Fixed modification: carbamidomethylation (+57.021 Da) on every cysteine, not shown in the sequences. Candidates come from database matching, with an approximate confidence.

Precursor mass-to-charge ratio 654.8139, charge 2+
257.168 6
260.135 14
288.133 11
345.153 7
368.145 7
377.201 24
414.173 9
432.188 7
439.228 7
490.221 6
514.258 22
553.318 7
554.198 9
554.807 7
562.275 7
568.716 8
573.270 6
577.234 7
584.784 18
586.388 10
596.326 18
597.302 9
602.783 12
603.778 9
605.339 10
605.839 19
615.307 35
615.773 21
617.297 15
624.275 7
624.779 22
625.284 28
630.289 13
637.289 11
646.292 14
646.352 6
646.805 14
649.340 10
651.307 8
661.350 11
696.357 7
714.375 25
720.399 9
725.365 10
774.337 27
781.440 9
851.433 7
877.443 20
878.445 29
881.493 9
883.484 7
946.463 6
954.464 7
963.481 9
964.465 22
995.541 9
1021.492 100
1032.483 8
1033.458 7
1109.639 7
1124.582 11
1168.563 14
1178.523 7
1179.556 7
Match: [+26.0157]-NFGSYVTHETK - 90%
Monoisotopic mass: 1307.6146 Da | Mass error: -1.0 ppm | Share of listed intensity explained: 44% | Bonds covered: 8 of 10 | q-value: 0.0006
Identified fragments: a2 (260.135) | b2 (288.133) | b3 (345.153) | y3 (377.201) | b4-H2O (414.173) | b4 (432.188) | y7 2+ (439.228) | y4 (514.258) | b5-H2O (577.234) | y10 2+ (584.784) | y5-H2O (597.302) | y5 (615.307) | precursor-NH3 2+ (646.292) | y6-H2O (696.357) | y6 (714.375) | y7 (877.443) | y8-H2O (946.463) | y8 (964.465) | y9 (1021.492) | y10 (1168.563)

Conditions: Origin (species): Homo sapiens. Sample details: material: esophagogastric junction tissue. The digesting enzyme was trypsin. Measurements were performed with autoflex as the instrument.